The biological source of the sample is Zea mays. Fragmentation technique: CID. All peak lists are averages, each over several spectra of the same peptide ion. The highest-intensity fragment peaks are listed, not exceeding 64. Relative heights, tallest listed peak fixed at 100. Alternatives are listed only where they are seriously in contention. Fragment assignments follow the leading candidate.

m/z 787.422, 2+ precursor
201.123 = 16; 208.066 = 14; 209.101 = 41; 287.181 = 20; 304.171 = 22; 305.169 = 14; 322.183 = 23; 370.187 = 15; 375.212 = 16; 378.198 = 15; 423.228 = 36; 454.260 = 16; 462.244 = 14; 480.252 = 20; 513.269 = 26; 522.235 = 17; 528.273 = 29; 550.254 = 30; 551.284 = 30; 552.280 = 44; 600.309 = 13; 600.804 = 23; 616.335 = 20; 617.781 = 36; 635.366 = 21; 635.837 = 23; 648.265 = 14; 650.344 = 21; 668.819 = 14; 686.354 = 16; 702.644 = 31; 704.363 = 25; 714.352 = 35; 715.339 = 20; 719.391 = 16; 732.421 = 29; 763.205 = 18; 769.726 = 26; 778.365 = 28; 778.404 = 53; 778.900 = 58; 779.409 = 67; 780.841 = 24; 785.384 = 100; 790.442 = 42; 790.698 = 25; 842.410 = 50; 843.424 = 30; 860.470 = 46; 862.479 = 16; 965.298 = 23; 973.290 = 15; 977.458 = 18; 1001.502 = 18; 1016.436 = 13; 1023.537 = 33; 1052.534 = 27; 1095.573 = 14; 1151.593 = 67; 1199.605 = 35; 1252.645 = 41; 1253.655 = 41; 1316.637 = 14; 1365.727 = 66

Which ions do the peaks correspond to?
375.21: y3
635.37: y5
732.42: y6
860.47: y8
1023.54: y9
1151.59: y11
1252.65: y12
1365.73: y13
209.10: b2
322.18: b3
423.23: b4
480.25: b5
551.28: b6
714.35: b7
785.38: b8
842.41: b9
1052.53: b11
1199.61: b12
600.31: b12^2+
304.17: b3-H2O
462.24: b5-H2O
686.35: a7
778.40: parent-H2O^2+
778.90: parent-NH3^2+
779.41: parent-NH3^2+ M+1
843.42: b9 M+1
1253.66: y12 M+1

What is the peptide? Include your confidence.
HAITGAYAGPIFVEK
Estimated confidence: almost certain

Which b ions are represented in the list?
b2, b3, b4, b5, b6, b7, b8, b9, b11 and b12.

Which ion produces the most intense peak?
mz=785.384; ion=b8; description=the first 8 residues (HAITGAYA), charge 1+

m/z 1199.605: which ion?
The signal at m/z 1199.605 corresponds to b12, namely the first 12 residues (HAITGAYAGPIF), charge 1+.

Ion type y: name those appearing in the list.
y3, y5, y6, y8, y9, y11, y12 and y13.